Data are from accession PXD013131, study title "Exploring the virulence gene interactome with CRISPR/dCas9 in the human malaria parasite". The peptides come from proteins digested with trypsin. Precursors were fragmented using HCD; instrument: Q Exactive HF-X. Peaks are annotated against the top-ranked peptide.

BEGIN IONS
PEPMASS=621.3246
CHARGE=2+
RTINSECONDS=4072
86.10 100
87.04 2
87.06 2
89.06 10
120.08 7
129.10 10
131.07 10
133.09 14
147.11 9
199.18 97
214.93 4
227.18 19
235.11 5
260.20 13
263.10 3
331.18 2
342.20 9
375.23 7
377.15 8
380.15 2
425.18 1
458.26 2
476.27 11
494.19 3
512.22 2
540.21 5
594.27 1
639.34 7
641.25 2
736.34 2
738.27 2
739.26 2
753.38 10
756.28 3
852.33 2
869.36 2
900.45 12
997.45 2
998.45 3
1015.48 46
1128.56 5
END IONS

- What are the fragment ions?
  147.11 (y1); 260.20 (y2); 375.23 (y3); 476.27 (y4); 639.34 (y5); 753.38 (y6); 900.45 (y7); 1015.48 (y8); 1128.56 (y9); 227.18 (b2); 342.20 (b3); 129.10 (y1-H2O); 458.26 (y4-H2O); 998.45 (y8-NH3); 199.18 (a2); 235.11 (int(DF-CO)); 263.10 (int(DF)); 377.15 (int(DFN)); 380.15 (int(YTD)); 425.18 (int(FNY)); 494.19 (int(NYTD)); 540.21 (int(DFNY)); 86.10 (imm. L/I); 87.06 (imm. N); 120.08 (imm. F)

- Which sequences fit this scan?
  1) LIDFNYTDLK - 99%

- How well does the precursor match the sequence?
  With a calculated m/z of 621.3243, the error comes to +0.6 ppm.

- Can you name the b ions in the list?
  b2 and b3.

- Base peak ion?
  m/z 86.10, ion imm. L/I, the immonium ion of leucine or isoleucine.

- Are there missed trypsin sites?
  No, none.